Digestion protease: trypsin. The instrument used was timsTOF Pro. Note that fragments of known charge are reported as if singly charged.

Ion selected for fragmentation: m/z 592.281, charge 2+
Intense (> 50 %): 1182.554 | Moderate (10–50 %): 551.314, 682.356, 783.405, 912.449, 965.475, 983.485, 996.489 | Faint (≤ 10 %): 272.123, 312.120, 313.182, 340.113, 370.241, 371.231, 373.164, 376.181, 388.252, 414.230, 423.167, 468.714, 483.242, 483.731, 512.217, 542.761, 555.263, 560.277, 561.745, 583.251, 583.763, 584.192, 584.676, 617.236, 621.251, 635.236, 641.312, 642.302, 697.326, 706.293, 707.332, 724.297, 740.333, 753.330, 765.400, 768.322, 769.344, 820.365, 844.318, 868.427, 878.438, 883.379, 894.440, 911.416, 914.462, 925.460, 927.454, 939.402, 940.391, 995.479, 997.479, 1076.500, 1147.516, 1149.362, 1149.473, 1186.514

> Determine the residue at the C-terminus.
K (lysine).

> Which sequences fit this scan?
AEAETMYQIK (confidence 0.99)

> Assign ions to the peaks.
{"b(3)": 272.12, "y(3)-H2O": 370.24, "y(3)-NH3": 371.23, "y(3)": 388.25, "int. MYQ": 423.17, "y(8)-H2O(2+)": 483.24, "y(8)-NH3(2+)": 483.73, "y(4)": 551.31, "parent-NH3(2+)": 583.76, "y(5)": 682.36, "y(6)-H2O": 765.40, "y(6)": 783.41, "y(7)-H2O": 894.44, "y(7)": 912.45, "y(8)-H2O": 965.48, "y(8)": 983.49}